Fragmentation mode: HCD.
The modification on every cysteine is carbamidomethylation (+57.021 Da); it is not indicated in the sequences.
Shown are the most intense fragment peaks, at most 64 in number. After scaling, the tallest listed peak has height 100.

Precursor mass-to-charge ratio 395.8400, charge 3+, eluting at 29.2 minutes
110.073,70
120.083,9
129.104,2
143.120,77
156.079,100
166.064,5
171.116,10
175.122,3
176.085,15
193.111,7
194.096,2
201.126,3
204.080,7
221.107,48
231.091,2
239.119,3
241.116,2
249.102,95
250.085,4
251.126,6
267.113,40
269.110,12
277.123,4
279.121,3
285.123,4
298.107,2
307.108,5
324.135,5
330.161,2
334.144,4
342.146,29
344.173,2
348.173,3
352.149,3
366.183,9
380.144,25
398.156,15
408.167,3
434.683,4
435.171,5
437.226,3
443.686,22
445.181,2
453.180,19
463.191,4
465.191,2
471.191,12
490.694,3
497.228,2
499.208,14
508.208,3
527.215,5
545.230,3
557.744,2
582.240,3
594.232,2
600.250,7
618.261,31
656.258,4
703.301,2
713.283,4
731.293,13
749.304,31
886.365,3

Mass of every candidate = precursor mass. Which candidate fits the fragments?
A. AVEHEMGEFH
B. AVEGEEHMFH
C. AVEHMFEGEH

C, which is AVEHMFEGEH.

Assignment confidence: firm
Peak labels:
imm. H	110.073
imm. F	120.083
a2	143.120
y1	156.079
b2	171.116
HM-CO internal	241.116
MF-CO internal	251.126
y2-H2O	267.113
HM internal	269.110
FE internal	277.123
MF internal	279.121
y2	285.123
y3-H2O	324.135
FEG internal	334.144
y3	342.146
VEH-H2O internal	348.173
VEH internal	366.183
EHM-H2O internal	380.144
EHM internal	398.156
MFE internal	408.167
y7-H2O(2+)	434.683
b4	437.226
y7(2+)	443.686
y4-H2O	453.180
FEGE internal	463.191
MFEG internal	465.191
y4	471.191
VEHM internal	497.228
y8-H2O(2+)	499.208
y8(2+)	508.208
EHMF internal	545.230
y9(2+)	557.744
y5-H2O	600.250
y5	618.261
y6-H2O	731.293
y6	749.304
y7	886.365